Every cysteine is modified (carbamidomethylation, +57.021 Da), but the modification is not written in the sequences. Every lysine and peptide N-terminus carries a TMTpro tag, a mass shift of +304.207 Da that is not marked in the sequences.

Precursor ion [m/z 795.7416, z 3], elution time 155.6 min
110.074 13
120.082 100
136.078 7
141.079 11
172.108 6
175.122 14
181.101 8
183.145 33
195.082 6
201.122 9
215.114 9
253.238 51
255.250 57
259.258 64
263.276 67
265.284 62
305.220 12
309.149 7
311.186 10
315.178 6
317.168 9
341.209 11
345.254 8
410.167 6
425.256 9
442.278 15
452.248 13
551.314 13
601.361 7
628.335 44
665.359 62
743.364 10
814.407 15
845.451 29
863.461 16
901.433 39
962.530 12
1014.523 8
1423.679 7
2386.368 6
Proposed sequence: M[Oxidation]VNPTVFFDISADGEPLGR (99%)
Mods: oxidation on M1
Formula: C100[13C]7H166N24[15N]2O33S
Bond coverage: 12 of 18
Assigned peaks:
ion	m/z
y_1	175.122
y_4	442.278
y_6	628.335
y_7	743.364
y_8	814.407
y_9	901.433
y_10	1014.523
y_13	1423.679
b_1	452.248
b_2	551.314
b_3	665.359
b_5	863.461
b_6	962.530
y_2-NH3	215.114
y_4-NH3	425.256
b_3-CH4SO	601.361
b_5-H2O	845.451
internal-TV	201.122
internal-FFD	410.167
immonium F	120.082

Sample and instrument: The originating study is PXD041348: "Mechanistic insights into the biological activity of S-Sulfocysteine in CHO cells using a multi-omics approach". Origin (species): Cricetulus griseus. Conditions of this sample: run type: fraction series; strain: CHO-K1 GS; material: cells; extract: tryptic peptides, high pH reversed-phase fraction; fraction: fraction 3. Protease: trypsin. Measured on timsTOF Pro.